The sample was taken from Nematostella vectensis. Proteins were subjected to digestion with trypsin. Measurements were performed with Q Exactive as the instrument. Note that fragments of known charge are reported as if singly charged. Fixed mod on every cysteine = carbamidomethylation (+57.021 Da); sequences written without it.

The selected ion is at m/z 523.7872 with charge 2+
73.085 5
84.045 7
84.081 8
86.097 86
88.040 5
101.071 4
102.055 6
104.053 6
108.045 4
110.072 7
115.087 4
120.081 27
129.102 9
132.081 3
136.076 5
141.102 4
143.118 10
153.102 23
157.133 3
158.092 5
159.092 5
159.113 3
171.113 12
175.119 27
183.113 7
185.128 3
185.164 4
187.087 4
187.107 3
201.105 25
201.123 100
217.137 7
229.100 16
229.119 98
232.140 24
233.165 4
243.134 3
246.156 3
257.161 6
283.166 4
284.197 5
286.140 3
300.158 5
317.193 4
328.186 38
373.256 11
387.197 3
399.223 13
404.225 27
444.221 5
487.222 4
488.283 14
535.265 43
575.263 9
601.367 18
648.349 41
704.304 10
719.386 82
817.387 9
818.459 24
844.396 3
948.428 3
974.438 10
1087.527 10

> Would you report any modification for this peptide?
No, none.

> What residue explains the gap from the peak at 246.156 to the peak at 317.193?
Spacing 71.037 -> alanine (A), residue mass 71.037.

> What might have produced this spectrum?
DLVALMSAAR - high, 99%

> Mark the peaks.
86.10: L/I immonium; 88.04: a1; 104.05: M immonium; 143.12: int. VA-CO; 157.13: int. AL-CO; 158.09: y1-NH3; 171.11: int. VA; 175.12: y1; 185.13: int. AL; 201.12: a2; 229.12: b2; 246.16: y2; 284.20: int. LVA; 317.19: y3; 328.19: b3; 387.20: y4-NH3; 399.22: b4; 404.23: y4; 535.27: y5; 648.35: y6; 719.39: y7; 818.46: y8